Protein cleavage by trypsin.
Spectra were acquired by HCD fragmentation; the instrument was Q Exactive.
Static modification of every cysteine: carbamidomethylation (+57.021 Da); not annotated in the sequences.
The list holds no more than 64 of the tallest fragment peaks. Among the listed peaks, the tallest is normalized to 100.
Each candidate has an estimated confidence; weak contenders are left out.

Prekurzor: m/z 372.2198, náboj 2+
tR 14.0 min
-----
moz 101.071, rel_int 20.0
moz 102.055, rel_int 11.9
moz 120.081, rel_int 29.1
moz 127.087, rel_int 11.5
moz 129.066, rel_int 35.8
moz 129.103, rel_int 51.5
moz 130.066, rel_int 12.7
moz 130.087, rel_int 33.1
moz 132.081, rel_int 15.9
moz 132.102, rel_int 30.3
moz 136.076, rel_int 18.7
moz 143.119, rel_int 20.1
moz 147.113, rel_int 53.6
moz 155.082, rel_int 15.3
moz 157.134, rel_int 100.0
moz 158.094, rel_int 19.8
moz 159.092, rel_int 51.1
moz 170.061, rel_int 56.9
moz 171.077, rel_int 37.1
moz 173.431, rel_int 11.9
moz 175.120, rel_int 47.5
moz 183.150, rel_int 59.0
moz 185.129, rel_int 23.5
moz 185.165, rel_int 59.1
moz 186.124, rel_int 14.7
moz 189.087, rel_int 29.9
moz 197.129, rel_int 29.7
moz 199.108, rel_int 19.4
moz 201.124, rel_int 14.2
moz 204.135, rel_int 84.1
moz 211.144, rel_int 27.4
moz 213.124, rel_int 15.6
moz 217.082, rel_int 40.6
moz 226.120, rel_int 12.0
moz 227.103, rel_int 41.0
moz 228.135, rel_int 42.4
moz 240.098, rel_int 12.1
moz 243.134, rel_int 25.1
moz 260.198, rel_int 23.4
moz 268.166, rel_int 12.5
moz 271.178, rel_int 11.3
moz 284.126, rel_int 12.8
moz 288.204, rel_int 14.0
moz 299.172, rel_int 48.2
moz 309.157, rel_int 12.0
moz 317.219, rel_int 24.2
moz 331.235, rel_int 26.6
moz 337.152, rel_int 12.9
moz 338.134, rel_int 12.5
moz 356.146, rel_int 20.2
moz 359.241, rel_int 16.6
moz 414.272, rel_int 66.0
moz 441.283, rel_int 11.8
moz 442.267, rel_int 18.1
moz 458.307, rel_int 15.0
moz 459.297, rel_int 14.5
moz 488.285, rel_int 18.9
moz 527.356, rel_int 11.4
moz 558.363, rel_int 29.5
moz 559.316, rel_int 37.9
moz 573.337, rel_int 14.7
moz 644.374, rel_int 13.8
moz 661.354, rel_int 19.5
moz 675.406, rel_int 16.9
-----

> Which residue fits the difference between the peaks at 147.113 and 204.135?
Taking the difference yields 57.022, in agreement with glycine (G), residue mass 57.021.

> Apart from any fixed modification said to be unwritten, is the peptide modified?
None to report.

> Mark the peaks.
- 147.113: y1
- 204.135: y2
- 317.219: y3
- 414.272: y4
- 527.356: y5
- 217.082: b2
- 129.103: y1-18
- 130.087: y1-17
- 186.124: y2-18
- 189.087: a2

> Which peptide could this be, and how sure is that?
{"TDLPIGK": 0.99}

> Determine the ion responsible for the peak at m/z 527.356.
At m/z 527.356: y5, corresponding to the last 5 residues (LPIGK), charge 1+.